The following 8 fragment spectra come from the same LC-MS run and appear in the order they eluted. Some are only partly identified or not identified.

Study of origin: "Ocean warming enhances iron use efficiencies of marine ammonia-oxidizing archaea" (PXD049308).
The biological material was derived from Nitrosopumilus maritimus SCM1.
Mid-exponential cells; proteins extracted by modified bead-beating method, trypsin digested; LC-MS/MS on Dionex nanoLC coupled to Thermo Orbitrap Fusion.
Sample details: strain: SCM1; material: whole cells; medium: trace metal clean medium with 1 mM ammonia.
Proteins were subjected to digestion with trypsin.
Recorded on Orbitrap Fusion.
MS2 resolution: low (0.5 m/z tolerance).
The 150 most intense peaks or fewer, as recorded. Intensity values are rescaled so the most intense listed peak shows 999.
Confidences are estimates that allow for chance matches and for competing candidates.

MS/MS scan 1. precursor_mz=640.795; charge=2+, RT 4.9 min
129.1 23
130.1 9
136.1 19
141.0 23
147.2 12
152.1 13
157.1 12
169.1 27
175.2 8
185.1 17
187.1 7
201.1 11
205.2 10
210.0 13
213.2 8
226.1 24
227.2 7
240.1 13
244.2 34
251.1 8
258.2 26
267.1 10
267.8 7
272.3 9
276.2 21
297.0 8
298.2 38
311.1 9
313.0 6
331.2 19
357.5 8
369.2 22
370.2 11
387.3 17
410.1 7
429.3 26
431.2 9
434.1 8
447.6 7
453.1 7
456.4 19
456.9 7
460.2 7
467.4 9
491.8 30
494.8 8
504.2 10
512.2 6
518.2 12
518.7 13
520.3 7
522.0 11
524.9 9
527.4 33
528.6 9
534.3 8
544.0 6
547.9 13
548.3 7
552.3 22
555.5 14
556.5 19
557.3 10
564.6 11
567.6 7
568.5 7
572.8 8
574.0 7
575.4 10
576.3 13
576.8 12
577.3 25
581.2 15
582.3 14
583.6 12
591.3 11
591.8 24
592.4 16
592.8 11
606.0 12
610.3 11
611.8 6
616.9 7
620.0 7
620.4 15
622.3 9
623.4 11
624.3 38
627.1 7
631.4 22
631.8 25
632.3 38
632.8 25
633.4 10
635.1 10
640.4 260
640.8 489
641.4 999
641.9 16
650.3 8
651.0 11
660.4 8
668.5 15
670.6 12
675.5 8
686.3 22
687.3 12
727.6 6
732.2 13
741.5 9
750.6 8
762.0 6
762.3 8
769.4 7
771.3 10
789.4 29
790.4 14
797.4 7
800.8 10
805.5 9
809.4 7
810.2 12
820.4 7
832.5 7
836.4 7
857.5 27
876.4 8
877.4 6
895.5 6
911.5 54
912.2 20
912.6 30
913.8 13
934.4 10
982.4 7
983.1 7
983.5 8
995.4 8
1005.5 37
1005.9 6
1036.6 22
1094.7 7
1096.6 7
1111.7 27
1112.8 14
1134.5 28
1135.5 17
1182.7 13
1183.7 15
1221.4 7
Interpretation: ERAAEMTSEEK
Assignment confidence: 0.99
Cleavages seen: 5 of 10
Identified fragments:
129.1 → y1-H2O+
147.2 → y1+
258.2 → a2+
276.2 → y2+
631.8 → parent-H2O++
771.3 → b7-H2O+
789.4 → b7+
790.4 → b7+ 13C
876.4 → b8+
995.4 → y9+
1005.5 → b9+
1134.5 → b10+
1135.5 → b10+ 13C

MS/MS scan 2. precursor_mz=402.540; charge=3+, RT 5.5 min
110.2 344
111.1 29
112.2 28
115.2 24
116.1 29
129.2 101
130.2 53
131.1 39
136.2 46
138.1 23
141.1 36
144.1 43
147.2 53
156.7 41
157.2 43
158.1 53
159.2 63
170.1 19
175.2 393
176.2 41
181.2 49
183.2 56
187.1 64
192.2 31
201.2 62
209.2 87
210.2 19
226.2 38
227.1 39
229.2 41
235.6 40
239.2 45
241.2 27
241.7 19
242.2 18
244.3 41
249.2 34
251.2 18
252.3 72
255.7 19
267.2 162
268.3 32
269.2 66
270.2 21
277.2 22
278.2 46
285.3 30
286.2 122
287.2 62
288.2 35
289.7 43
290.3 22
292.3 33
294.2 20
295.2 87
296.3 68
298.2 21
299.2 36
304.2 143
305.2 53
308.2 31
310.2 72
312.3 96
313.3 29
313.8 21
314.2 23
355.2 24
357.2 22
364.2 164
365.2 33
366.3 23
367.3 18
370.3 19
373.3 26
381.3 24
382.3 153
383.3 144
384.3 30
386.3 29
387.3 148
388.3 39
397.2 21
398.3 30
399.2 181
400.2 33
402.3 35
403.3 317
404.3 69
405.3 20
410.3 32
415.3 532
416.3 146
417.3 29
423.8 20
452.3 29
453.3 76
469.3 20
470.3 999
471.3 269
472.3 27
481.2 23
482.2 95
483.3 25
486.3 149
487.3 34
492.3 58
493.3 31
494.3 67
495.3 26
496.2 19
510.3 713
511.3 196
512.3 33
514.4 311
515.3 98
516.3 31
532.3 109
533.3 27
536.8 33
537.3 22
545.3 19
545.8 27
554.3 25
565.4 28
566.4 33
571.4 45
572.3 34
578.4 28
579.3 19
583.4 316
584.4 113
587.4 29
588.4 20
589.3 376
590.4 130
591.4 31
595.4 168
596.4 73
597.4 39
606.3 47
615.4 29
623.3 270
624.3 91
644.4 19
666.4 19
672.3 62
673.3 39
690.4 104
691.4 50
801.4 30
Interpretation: HEDQIISAHR
Assignment confidence: 0.99
Cleavages seen: 8 of 9
Identified fragments:
110.2 → imm(H)
175.2 → y1+
267.2 → b2+
295.2 → y2-NH3+
312.3 → y2+
364.2 → b3-H2O+
365.2 → b3-H2O+ 13C
382.3 → b3+
383.3 → y3+
384.3 → y3+ 13C
470.3 → y4+
471.3 → y4+ 13C
482.2 → a4+
510.3 → b4+
511.3 → b4+ 13C
583.4 → y5+
584.4 → y5+ 13C
623.3 → b5+
624.3 → b5+ 13C

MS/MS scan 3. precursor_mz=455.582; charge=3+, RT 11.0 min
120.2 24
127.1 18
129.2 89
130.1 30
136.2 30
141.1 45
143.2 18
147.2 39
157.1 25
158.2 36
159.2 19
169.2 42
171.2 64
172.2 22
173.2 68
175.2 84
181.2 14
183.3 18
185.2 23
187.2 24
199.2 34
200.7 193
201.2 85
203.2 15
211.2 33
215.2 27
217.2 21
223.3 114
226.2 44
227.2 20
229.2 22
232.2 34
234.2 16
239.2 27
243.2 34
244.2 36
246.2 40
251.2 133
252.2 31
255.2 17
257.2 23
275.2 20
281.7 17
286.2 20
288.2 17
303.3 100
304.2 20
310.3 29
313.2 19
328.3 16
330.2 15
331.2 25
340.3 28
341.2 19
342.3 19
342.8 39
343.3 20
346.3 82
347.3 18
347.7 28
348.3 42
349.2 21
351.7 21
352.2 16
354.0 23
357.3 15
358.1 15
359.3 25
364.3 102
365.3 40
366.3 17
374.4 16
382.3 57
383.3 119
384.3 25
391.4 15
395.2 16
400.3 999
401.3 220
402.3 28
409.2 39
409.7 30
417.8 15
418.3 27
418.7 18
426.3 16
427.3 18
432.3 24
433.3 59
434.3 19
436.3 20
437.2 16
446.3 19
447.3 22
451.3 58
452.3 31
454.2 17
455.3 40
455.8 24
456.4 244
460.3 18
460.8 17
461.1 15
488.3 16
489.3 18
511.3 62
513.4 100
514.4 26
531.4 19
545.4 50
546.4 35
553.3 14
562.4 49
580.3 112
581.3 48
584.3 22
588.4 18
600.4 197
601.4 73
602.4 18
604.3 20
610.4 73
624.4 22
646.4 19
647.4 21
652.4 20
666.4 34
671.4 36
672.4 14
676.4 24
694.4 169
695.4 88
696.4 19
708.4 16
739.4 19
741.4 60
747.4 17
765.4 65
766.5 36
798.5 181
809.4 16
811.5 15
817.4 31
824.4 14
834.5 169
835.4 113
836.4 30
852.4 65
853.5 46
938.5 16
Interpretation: HIISENASIPAGR
Assignment confidence: 0.99
Cleavages seen: 11 of 12
Identified fragments:
175.2 → y1+
200.7 → y4++
223.3 → a2+
232.2 → y2+
251.2 → b2+
303.3 → y3+
346.3 → b3-H2O+
364.3 → b3+
383.3 → b7++ or y4-NH3+
400.3 → y4+
401.3 → y4+ 13C
433.3 → b4-H2O+
434.3 → b4-H2O+ 13C
451.3 → b4+
513.4 → y5+
514.4 → y5+ 13C
562.4 → b5-H2O+
580.3 → b5+
581.3 → b5+ 13C
600.4 → y6+
601.4 → y6+ 13C
671.4 → y7+
672.4 → y7+ 13C
694.4 → b6+
695.4 → b6+ 13C
765.4 → b7+
766.5 → b7+ 13C
834.5 → b8-H2O+
835.4 → b8-H2O+ 13C
852.4 → b8+
853.5 → b8+ 13C

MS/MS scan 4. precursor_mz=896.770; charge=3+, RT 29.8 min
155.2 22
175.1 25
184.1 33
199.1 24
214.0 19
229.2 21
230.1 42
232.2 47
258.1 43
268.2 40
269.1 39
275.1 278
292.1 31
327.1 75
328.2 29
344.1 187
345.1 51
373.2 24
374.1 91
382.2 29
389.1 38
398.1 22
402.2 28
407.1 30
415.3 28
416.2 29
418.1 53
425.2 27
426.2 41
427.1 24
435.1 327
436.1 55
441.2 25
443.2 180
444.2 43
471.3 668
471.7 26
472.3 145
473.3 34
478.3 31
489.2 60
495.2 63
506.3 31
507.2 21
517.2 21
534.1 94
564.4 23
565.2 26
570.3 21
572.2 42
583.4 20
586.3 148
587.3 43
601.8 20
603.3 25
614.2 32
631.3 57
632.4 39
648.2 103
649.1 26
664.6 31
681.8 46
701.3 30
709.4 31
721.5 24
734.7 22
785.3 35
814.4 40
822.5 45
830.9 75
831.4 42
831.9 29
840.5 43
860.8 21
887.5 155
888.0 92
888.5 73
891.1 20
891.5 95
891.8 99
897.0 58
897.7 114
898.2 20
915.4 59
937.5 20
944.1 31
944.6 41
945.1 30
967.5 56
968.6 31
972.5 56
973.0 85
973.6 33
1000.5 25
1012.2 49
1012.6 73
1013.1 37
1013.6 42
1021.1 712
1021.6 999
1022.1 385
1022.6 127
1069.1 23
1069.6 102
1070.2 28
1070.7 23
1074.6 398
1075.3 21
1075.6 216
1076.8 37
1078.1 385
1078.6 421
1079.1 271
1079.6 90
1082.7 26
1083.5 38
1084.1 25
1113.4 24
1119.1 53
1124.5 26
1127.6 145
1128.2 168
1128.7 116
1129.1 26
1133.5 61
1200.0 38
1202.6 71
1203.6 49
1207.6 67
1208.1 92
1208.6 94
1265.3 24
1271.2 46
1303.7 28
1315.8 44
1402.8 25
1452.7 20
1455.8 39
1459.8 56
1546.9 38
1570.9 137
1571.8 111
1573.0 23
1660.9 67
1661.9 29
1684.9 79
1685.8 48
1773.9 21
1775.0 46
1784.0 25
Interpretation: C[+57.0215]NC[+57.0215]VNPGIINSGSIKPYLDDPQAR
Assignment confidence: 0.99
Cleavages seen: 20 of 23
Identified fragments:
175.1 → y1+
229.2 → y2-NH3+
258.1 → b2-NH3+
275.1 → b2+
374.1 → y3+
418.1 → b3-NH3+
435.1 → b3+
436.1 → b3+ 13C
471.3 → y4+
517.2 → b4-NH3+
534.1 → b4+
586.3 → y5+
587.3 → y5+ 13C
631.3 → b5-NH3+
648.2 → b5+
649.1 → b5+ 13C
701.3 → y6+
785.3 → b7-NH3+
814.4 → y7+
830.9 → y15++
887.5 → y16++
915.4 → b8+
944.1 → y17++
972.5 → y18++
1021.1 → y19++
1074.6 → y9+
1078.1 → y20++
1127.6 → y21++
1202.6 → y10+
1203.6 → y10+ 13C
1207.6 → y22++
1315.8 → y11+
1402.8 → y12+
1459.8 → y13+
1546.9 → y14+
1660.9 → y15+
1661.9 → y15+ 13C
1773.9 → y16+

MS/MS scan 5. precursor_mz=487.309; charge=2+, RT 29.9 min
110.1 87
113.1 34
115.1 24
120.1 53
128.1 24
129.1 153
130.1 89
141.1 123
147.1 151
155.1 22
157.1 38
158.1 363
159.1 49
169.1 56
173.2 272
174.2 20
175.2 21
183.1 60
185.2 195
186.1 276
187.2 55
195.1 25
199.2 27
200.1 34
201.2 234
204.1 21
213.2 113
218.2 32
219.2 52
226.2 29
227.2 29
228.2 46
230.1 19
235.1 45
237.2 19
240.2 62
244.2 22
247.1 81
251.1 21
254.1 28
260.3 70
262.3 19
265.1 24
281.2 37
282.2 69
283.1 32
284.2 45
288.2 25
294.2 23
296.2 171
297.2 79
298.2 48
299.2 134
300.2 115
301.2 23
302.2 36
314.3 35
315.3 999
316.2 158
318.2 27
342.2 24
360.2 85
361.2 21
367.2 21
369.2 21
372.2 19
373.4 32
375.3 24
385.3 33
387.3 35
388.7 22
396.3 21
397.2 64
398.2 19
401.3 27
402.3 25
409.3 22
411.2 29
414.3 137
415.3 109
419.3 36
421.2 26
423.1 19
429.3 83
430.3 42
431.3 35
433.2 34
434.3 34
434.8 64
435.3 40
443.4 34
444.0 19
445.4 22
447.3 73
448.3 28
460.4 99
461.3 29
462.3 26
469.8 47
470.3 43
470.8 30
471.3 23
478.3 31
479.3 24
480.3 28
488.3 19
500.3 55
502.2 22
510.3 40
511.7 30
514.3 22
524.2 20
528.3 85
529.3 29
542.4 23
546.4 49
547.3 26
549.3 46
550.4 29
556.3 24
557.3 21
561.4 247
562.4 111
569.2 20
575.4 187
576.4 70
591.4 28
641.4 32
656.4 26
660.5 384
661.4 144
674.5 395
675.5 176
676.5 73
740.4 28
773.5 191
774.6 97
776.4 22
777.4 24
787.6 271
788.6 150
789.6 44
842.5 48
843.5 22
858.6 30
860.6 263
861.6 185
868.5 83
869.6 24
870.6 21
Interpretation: ISIVFVPAK
Assignment confidence: 0.99
Cleavages seen: 8 of 8
Identified fragments:
120.1 → imm(F)
129.1 → y1-H2O+
147.1 → y1+
173.2 → a2+
183.1 → b2-H2O+
201.2 → b2+
218.2 → y2+
296.2 → b3-H2O+
314.3 → b3+
315.3 → y3+
414.3 → y4+
542.4 → b5-H2O+
561.4 → y5+
562.4 → y5+ 13C
660.5 → y6+
661.4 → y6+ 13C
773.5 → y7+
774.6 → y7+ 13C
860.6 → y8+
861.6 → y8+ 13C

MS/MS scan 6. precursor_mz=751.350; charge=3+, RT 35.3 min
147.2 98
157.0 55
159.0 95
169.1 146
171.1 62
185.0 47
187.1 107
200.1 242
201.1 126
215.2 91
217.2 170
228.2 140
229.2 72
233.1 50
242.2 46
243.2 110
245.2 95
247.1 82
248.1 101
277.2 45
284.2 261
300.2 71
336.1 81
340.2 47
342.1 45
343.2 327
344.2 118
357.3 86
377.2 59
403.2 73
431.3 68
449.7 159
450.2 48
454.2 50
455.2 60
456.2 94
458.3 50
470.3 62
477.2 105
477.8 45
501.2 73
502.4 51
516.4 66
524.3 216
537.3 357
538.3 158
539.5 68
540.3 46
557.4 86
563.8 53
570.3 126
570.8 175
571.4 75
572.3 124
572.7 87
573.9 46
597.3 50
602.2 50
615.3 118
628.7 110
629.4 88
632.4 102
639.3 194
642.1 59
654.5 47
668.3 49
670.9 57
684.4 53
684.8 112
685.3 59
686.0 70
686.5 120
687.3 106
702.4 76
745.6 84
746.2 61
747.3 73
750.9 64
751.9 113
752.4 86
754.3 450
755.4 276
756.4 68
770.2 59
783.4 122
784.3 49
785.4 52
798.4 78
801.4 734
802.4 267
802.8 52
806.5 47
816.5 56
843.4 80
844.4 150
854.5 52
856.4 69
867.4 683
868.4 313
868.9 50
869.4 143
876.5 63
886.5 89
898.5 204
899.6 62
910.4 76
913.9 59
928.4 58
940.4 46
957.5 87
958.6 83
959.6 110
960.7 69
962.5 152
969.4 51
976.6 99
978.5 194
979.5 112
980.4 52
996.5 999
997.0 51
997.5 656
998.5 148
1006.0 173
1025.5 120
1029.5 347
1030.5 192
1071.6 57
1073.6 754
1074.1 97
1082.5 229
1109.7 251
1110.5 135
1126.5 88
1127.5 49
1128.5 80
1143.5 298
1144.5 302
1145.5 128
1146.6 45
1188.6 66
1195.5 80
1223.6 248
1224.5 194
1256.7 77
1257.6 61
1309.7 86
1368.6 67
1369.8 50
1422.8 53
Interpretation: GELKEEDPMNIEIDDFETK
Assignment confidence: 0.99
Cleavages seen: 16 of 18
Identified fragments:
147.2 → y1+
159.0 → a2+
169.1 → b2-H2O+
187.1 → b2+
248.1 → y2+
300.2 → b3+
377.2 → y3+
449.7 → b8++
524.3 → y4+
557.4 → b5+
572.3 → b10++
639.3 → y5+
668.3 → b6-H2O+
686.5 → b6+
745.6 → parent-H2O+++
754.3 → y6+
755.4 → y6+ 13C
783.4 → b7-H2O+
801.4 → b7+
802.4 → b7+ 13C
867.4 → y7+
868.4 → y7+ 13C
898.5 → b8+
899.6 → b8+ 13C
978.5 → y8-H2O+
979.5 → y8-H2O+ 13C
996.5 → y8+
1029.5 → b9+
1030.5 → b9+ 13C
1109.7 → y9+
1110.5 → y9+ 13C
1143.5 → b10+
1223.6 → y10+
1224.5 → y10+ 13C
1256.7 → b11+
1257.6 → b11+ 13C

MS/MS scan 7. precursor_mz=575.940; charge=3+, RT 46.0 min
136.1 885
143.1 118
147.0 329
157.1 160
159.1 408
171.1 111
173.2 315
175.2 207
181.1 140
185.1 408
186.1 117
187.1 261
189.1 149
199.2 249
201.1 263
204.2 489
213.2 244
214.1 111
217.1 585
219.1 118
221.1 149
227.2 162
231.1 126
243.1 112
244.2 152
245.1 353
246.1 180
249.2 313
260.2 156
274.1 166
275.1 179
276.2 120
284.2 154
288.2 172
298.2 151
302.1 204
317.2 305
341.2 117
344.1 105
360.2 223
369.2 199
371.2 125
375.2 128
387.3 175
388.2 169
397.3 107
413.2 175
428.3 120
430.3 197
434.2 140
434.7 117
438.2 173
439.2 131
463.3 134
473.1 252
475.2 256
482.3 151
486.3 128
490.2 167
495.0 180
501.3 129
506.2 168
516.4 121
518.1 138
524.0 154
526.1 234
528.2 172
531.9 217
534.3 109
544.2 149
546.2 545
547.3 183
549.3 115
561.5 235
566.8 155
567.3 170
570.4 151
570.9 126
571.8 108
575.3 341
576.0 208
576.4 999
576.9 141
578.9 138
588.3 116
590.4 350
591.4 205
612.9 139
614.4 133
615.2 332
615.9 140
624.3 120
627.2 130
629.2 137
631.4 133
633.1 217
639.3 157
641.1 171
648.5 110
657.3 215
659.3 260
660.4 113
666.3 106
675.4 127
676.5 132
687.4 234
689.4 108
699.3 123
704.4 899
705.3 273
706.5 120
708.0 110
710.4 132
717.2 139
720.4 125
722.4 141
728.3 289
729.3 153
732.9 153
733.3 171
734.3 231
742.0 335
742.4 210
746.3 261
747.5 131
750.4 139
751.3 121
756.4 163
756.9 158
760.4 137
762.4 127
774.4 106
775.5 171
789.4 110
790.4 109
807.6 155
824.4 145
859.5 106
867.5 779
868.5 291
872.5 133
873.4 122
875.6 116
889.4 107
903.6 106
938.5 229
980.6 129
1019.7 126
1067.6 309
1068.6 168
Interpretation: DEDDAISLYNC[+57.0215]LLGK
Assignment confidence: 0.99
Cleavages seen: 12 of 14
Identified fragments:
136.1 → imm(Y)
147.0 → y1+
159.1 → y3++
187.1 → y2-NH3+
204.2 → y2+
217.1 → a2+
245.1 → b2+
317.2 → y3+
360.2 → b3+
430.3 → y4+ or b8++
434.2 → y7++
475.2 → b4+
528.2 → b5-H2O+
534.3 → y9++
546.2 → b5+
547.3 → b5+ 13C
590.4 → y5+
659.3 → b6+
660.4 → b6+ 13C
687.4 → y6-NH3+
704.4 → y6+
746.3 → b7+
747.5 → b7+ 13C
859.5 → b8+
867.5 → y7+
868.5 → y7+ 13C
980.6 → y8+
1067.6 → y9+
1068.6 → y9+ 13C

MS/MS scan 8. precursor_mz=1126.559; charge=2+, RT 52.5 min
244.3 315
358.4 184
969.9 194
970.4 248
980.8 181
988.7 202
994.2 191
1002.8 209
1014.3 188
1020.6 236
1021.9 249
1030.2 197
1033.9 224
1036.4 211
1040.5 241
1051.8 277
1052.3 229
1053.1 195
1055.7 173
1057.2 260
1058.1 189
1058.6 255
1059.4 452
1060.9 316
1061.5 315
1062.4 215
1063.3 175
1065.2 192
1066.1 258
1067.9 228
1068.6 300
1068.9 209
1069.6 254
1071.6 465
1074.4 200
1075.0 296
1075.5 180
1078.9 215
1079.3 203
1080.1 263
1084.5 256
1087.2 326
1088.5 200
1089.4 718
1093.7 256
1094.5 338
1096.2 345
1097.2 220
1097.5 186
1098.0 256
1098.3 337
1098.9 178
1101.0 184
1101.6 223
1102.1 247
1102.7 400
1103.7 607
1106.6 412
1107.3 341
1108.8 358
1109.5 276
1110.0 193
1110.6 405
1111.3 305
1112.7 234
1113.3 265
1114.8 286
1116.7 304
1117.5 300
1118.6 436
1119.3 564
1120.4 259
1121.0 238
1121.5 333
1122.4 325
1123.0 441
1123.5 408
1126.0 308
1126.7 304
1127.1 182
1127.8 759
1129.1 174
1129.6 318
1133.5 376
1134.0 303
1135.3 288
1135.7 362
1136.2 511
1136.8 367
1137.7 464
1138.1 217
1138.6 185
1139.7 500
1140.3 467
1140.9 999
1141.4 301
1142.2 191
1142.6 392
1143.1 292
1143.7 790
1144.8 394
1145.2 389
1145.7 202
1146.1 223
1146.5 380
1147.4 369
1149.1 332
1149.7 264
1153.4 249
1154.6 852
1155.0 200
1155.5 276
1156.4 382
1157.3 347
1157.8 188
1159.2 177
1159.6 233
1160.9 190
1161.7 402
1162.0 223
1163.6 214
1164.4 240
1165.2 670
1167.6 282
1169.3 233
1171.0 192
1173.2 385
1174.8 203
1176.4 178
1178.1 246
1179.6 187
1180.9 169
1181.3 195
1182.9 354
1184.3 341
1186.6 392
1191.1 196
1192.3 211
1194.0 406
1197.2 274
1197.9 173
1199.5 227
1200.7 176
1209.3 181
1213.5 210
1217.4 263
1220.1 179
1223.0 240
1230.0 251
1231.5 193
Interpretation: VGTGFSDEDLDQLYQILNPK
Assignment confidence: 0.60
Identified fragments:
244.3 → y2+
358.4 → y3+
988.7 → y8+
1116.7 → y9+
1231.5 → y10+